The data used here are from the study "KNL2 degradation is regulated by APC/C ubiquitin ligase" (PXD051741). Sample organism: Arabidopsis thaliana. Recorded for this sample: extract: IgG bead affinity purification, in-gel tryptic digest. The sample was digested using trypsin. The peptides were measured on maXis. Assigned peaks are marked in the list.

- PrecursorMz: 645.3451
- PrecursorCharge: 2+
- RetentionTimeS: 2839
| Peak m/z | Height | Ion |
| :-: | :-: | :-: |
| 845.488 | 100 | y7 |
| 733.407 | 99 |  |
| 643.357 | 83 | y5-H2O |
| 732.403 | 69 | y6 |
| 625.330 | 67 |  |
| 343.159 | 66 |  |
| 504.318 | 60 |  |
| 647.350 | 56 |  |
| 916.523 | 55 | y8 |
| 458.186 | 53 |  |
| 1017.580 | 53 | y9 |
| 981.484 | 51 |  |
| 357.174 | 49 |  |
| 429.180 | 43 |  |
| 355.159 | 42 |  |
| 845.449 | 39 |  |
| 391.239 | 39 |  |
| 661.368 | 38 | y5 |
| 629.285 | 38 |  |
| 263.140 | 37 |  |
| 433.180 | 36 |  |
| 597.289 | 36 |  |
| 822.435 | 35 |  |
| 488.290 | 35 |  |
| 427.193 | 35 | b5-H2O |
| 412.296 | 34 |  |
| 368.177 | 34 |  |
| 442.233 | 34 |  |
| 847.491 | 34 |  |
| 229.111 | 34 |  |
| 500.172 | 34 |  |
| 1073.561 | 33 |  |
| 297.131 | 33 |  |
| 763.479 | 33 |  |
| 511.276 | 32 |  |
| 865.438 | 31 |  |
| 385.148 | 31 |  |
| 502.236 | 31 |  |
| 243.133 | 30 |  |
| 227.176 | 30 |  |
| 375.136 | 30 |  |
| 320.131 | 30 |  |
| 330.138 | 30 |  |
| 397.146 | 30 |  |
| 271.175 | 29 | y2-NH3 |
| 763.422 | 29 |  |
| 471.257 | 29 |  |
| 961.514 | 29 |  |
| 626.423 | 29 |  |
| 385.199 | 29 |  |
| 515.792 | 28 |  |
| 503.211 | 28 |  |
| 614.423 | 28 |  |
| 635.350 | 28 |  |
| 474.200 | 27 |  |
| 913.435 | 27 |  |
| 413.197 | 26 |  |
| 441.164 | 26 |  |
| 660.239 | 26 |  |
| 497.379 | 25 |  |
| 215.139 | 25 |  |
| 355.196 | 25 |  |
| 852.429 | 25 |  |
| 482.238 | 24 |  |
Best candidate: SGQTALAMELLR
Estimated confidence: 90%
Mods: none
Elemental formula: C54H96N16O18S
Intensity explained: 19%
Bonds covered: 5 of 11
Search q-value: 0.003
Precursor neutral mass: 1288.676 Da